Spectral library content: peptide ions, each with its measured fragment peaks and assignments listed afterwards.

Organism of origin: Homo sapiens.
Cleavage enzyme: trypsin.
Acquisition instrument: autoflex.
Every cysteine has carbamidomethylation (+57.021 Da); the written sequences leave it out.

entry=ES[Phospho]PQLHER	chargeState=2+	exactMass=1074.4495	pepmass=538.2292
#m/z,intensity,assignment
480.238,1.00,
441.217,0.54,y3
489.241,0.48,prec-H3PO4(2+)
554.300,0.43,y4
682.362,0.42,y5
779.411,0.28,y6
438.719,0.25,
390.212,0.19,y6(2+)
471.726,0.17,
304.164,0.15,y2
295.140,0.13,
876.428,0.13,
665.335,0.12,y5-NH3
529.221,0.12,prec-H2O(2+)
278.114,0.10,
277.659,0.08,y4(2+)
471.233,0.08,
297.048,0.07,b2
250.115,0.06,
504.153,0.06,b4-H2O
406.173,0.06,
692.339,0.06,
491.255,0.05,
379.162,0.04,
458.730,0.04,
675.322,0.04,
786.353,0.04,
515.203,0.04,
465.727,0.04,
456.745,0.04,
481.222,0.04,
451.201,0.04,
471.715,0.04,
382.698,0.04,
505.150,0.04,
430.700,0.04,
702.311,0.04,
761.401,0.04,y6-H2O
439.232,0.04,
523.150,0.03,
480.762,0.03,
499.250,0.03,
738.417,0.03,
424.723,0.03,y7-H3PO4(2+)
861.452,0.03,
323.178,0.03,
490.217,0.03,
726.288,0.03,
407.697,0.03,
519.253,0.03,
649.363,0.03,
877.420,0.03,
646.328,0.03,
489.173,0.03,
521.737,0.03,
436.218,0.03,
758.365,0.03,
200.078,0.03,
462.719,0.03,
464.036,0.02,
430.209,0.02,
424.178,0.02,b4-H3PO4
573.282,0.02,
223.146,0.02,
429.715,0.02,
407.156,0.02,
684.356,0.02,
280.131,0.02,
785.351,0.02,
226.118,0.02,int PQ
852.456,0.02,
349.189,0.02,
804.369,0.02,
476.245,0.02,
520.707,0.02,
803.358,0.02,b7-H3PO4
666.325,0.02,
803.385,0.02,
682.323,0.02,
495.271,0.02,
425.198,0.02,
768.316,0.02,
866.451,0.02,
381.187,0.02,
533.270,0.02,
653.862,0.02,
658.319,0.02,
704.310,0.02,
565.290,0.02,
491.269,0.02,
655.295,0.02,
628.334,0.02,
629.327,0.02,
479.162,0.02,
442.332,0.02,
378.178,0.02,
529.125,0.02,
628.318,0.02,
520.250,0.02,
389.148,0.02,
Conf.: high

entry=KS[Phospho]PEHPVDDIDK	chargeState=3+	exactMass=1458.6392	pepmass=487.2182
#m/z,intensity,assignment
561.273,1.00,b5-H3PO4
801.391,0.76,y7
704.341,0.72,y6
605.274,0.63,y5
401.204,0.42,y7(2+)
439.273,0.41,
352.206,0.36,
438.270,0.34,
543.215,0.32,b9(2+)
534.702,0.28,b9-NH3(2+)
427.180,0.27,int PVDD
617.789,0.24,y11-H3PO4(2+) M+1
437.216,0.23,
659.253,0.23,b5
351.698,0.20,
617.288,0.19,y11-H3PO4(2+)
631.294,0.17,
655.285,0.17,int PVDDID
609.270,0.15,
387.719,0.15,
494.230,0.15,b9-H3PO4(2+)
330.128,0.15,b5(2+)
351.201,0.15,
481.544,0.14,prec-NH3(3+)
799.377,0.14,
433.177,0.14,
633.387,0.14,
436.719,0.14,b8-H3PO4(2+)
536.332,0.14,
461.898,0.13,
459.177,0.13,
316.640,0.12,
406.189,0.12,
266.136,0.12,
454.526,0.11,
631.256,0.11,a5
533.277,0.11,
296.121,0.10,
268.664,0.10,
463.986,0.10,
631.271,0.10,
374.145,0.10,
437.244,0.10,
633.374,0.10,
454.886,0.10,
701.391,0.10,
351.212,0.09,
515.210,0.09,
354.166,0.09,
307.618,0.09,
316.160,0.09,
972.454,0.09,
591.749,0.09,
626.299,0.09,
454.903,0.09,
534.271,0.09,
560.279,0.09,int PEHPV
428.739,0.08,
264.176,0.08,
478.189,0.08,
522.191,0.08,b4
342.209,0.08,
688.324,0.08,
801.430,0.08,
342.223,0.08,
642.230,0.08,b5-NH3
462.186,0.08,
341.214,0.08,
440.271,0.08,
469.731,0.08,y8(2+)
382.168,0.08,
666.260,0.08,
772.310,0.08,
973.442,0.08,
492.753,0.08,
424.209,0.08,b4-H3PO4
578.211,0.08,
187.103,0.08,
478.254,0.08,
597.272,0.08,
443.208,0.08,int VDDI
568.216,0.08,
395.617,0.08,
528.254,0.08,
518.262,0.07,
343.201,0.07,
520.246,0.07,
790.330,0.07,
436.215,0.07,
454.559,0.07,prec-H3PO4(3+)
614.244,0.07,
632.374,0.07,
341.173,0.07,
301.385,0.07,
433.889,0.07,
496.209,0.07,
803.376,0.07,
420.251,0.07,
512.267,0.07,
533.317,0.07,
Conf.: high